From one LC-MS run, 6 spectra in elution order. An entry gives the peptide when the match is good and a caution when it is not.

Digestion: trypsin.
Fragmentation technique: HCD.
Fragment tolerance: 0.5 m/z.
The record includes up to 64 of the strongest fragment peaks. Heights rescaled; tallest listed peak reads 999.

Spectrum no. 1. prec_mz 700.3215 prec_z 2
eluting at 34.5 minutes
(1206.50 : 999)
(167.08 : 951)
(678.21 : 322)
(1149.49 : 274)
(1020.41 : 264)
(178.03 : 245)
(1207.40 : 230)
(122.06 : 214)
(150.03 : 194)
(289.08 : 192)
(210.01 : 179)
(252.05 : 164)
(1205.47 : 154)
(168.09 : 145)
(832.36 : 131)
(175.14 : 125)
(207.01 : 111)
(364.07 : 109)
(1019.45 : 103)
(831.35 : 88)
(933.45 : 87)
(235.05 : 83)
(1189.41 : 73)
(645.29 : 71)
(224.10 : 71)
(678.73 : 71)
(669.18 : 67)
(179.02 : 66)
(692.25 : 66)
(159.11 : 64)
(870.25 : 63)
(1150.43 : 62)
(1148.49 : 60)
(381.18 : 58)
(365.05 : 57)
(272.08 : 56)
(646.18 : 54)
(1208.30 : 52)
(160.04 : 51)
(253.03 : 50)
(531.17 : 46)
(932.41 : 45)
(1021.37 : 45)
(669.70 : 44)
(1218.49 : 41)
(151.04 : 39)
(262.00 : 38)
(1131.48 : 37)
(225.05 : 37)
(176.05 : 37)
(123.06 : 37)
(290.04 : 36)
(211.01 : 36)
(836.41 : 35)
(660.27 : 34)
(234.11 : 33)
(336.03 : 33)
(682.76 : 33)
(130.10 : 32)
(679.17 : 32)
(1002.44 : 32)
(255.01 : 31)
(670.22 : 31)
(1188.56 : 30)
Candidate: H[Carbamidomethyl]GESTWNLENR (low); else [Carbamidomethyl]-HGESTWNLENR (low)
Labelled peaks, taking the likeliest candidate: 175.14 y1 +R, 289.08 y2 +N, 531.17 y4 +LE, 645.29 y5 +N, 831.35 y6 +W, 932.41 y7 +T, 1019.45 y8 +S, 1148.49 y9 +E, 1205.47 y10 +G, 252.05 b2 +H[Carbamidomethyl]G, 381.18 b3 +E, 272.08 y2-NH3, 1002.44 y8-NH3, 1131.48 y9-NH3, 1188.56 y10-NH3, 234.11 b2-H2O, 235.05 b2-NH3, 364.07 b3-NH3, 167.08 a1, 224.10 a2, 159.11 immonium W

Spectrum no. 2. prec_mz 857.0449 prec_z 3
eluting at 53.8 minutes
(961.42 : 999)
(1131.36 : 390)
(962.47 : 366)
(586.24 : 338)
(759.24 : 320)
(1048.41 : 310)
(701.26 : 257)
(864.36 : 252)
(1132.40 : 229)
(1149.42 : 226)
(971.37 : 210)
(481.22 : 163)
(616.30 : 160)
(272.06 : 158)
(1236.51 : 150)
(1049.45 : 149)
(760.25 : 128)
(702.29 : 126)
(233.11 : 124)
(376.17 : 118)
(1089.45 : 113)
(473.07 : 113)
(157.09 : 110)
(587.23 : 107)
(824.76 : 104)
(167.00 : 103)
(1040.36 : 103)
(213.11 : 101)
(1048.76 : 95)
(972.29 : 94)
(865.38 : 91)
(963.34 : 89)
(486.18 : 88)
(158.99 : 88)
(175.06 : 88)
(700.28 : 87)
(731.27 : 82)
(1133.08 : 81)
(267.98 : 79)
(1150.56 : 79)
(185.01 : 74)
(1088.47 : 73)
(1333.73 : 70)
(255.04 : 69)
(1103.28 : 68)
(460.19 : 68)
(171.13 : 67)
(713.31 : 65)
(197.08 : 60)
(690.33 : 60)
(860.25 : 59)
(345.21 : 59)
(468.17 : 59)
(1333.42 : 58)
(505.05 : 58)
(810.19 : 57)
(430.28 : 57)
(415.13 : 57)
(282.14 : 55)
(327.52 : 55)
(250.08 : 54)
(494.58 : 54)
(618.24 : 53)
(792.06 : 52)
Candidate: SAIIM[Carbamidomethyl]MC[Carbamidomethyl]PDC[Carbamidomethyl]PSTSPYDLSNPR (very low); else SAIIMM[Carbamidomethyl]C[Carbamidomethyl]PDC[Carbamidomethyl]PSTSPYDLSNPR (very low); else SAIIMMC[Carbamidomethyl]PD[Carbamidomethyl]C[Carbamidomethyl]PSTSPYDLSNPR (very low)
Labelled peaks, taking the likeliest candidate: 175.06 y1 +R, 473.07 y4 +SNP, 586.24 y5 +L, 701.26 y6 +D, 864.36 y7 +Y, 961.42 y8 +P, 1048.41 y9 +S, 1236.51 y11 +ST, 158.99 b2 +SA, 1333.42 b11, 1048.76 b18++, 157.09 y1-H2O, 1131.36 y10-H2O, 272.06 y2 or b3, 481.22 y8++ or b8++, 1040.36 b18-H2O++ or b18-NH3++, 587.23 y5 iso1, 702.29 y6 iso1, 865.38 y7 iso1, 962.47 y8 iso1

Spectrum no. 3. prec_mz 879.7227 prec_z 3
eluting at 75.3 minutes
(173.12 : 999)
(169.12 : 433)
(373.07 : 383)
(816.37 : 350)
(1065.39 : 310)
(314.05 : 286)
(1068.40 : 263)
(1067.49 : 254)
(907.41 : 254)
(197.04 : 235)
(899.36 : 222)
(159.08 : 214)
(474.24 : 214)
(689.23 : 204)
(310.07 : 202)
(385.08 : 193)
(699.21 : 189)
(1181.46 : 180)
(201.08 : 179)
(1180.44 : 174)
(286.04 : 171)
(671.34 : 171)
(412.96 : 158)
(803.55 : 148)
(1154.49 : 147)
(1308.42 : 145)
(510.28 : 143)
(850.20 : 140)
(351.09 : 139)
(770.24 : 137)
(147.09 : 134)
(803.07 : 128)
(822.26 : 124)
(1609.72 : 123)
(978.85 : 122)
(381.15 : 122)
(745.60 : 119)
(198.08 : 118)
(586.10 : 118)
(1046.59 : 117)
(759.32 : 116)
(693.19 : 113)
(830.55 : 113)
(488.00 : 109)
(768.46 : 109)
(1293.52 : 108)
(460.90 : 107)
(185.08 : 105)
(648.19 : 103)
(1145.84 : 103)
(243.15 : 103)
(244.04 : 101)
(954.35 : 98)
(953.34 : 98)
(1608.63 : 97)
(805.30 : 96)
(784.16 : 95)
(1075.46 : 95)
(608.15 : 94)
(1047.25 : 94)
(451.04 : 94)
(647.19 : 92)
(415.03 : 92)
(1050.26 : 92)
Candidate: NDDDDSYEIIYEPSGSTAM[Carbamidomethyl]TTKK (very low); else NDDDDSYEIIYE[Carbamidomethyl]PSGSTAMTTKK (very low)
Labelled peaks, taking the likeliest candidate: 147.09 y1 +K, 1068.40 y10, 803.55 y21+++, 173.12 b3++ +NDD, 954.35 b8, 1067.49 b9 +I, 1180.44 b10 +I, 648.19 y12++ or y5-NH3, 907.41 y8-NH3 or y16++

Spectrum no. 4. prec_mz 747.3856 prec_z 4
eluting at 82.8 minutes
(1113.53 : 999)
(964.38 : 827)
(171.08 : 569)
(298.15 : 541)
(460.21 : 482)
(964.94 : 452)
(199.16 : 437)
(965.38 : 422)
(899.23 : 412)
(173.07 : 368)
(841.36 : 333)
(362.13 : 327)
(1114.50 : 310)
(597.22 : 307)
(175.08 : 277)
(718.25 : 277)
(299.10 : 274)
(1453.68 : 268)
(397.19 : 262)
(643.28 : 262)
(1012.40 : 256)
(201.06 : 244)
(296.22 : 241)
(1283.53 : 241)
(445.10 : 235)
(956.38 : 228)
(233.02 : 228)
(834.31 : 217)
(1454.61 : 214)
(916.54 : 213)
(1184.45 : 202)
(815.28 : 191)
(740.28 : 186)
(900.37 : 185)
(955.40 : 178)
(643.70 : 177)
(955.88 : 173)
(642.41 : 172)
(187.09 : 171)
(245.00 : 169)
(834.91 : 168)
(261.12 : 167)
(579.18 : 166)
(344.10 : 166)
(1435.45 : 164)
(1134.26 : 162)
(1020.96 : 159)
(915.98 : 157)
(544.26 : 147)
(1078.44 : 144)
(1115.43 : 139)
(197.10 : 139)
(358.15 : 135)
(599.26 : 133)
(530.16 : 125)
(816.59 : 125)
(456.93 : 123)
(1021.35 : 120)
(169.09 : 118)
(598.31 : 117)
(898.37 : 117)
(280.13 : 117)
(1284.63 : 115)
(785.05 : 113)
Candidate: TPVVSLEDLPYTISM[Carbamidomethyl]VATISSQHGIDR (low); else TPVVSLE[Carbamidomethyl]DLPYTISMVATISSQHGIDR (very low); else TPVVSLED[Carbamidomethyl]LPYTISMVATISSQHGIDR (very low)
Labelled peaks, taking the likeliest candidate: 175.08 y1 +R, 460.21 y4 +GID, 597.22 y5 +H, 899.23 y8 +SSQ, 1012.40 y9 +I, 1113.53 y10 +T, 1184.45 y11 +A, 1283.53 y12 +V, 642.41 y12++, 298.15 b3 +TPV, 397.19 b4 +V, 841.36 b8, 1453.68 y13-H2O, 280.13 b3-H2O, 171.08 a2, 199.16 b2 or b4++, 598.31 y5 iso1, 900.37 y8 iso1, 1114.50 y10 iso1, 1284.63 y12 iso1, 1454.61 y13-H2O iso1

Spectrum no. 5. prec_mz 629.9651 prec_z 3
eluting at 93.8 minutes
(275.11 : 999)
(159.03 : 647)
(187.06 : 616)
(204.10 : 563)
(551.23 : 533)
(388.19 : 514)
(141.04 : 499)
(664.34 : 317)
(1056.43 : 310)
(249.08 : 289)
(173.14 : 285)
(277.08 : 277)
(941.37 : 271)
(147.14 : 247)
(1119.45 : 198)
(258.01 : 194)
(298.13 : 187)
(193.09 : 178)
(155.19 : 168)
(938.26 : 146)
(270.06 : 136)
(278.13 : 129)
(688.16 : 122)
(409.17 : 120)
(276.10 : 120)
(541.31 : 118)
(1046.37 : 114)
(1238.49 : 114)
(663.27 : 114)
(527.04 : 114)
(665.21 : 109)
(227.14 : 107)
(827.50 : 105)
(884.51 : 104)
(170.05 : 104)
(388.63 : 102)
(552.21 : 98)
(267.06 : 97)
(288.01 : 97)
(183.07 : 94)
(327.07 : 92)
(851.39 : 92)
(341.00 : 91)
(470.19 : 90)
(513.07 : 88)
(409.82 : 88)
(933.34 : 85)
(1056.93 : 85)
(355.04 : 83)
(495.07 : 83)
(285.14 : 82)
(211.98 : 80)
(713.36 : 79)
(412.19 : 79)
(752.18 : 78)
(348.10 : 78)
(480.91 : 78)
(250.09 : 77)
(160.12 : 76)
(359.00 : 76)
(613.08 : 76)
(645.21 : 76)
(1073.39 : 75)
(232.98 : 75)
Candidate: GEPGEAGEPGLPGEGGPPGPK selected as M+2 (very low); else HFESQSDDPRFHEKK selected as M+1 (very low)
Labelled peaks, taking the likeliest candidate: 147.14 y1 +K, 645.21 y14++, 187.06 b2 +GE, 341.00 b4 +PG, 470.19 b5 +E, 541.31 b6 +A, 227.14 y2-NH3, 664.34 y15-H2O++, 1073.39 b12-H2O, 159.03 a2, 495.07 y5 or y11-NH3++

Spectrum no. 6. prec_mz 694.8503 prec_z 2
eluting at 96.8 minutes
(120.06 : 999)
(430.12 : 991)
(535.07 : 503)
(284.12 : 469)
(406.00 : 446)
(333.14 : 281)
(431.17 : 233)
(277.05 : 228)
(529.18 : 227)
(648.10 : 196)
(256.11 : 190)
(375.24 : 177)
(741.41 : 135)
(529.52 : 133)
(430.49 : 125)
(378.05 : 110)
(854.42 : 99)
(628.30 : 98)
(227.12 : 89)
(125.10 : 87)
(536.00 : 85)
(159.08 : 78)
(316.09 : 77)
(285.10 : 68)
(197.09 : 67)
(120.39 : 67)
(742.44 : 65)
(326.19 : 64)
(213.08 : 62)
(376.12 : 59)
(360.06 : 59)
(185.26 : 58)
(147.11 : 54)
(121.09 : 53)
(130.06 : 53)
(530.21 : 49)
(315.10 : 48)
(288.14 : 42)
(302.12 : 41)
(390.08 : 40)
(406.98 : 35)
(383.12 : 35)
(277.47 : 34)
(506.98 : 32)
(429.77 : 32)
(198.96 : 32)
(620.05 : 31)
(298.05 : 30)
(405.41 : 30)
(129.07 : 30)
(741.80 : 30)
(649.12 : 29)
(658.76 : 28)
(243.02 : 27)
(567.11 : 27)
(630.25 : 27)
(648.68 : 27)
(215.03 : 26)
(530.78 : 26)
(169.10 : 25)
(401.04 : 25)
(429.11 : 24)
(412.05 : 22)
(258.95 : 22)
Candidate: C[Pyro-carbamidomethyl]DFEILVVPWK (medium)
Labelled peaks: 147.11 y1 +K, 333.14 y2 +W, 430.12 y3 +P, 529.18 y4 +V, 628.30 y5 +V, 741.41 y6 +L, 854.42 y7 +I, 258.95 b2 +C[Pyro-carbamidomethyl]D, 406.00 b3 +F, 535.07 b4 +E, 648.10 b5 +I, 129.07 y1-H2O, 130.06 y1-NH3, 316.09 y2-NH3, 378.05 a3, 506.98 a4, 120.06 immonium F, 159.08 immonium W, 406.98 b3 iso1, 536.00 b4 iso1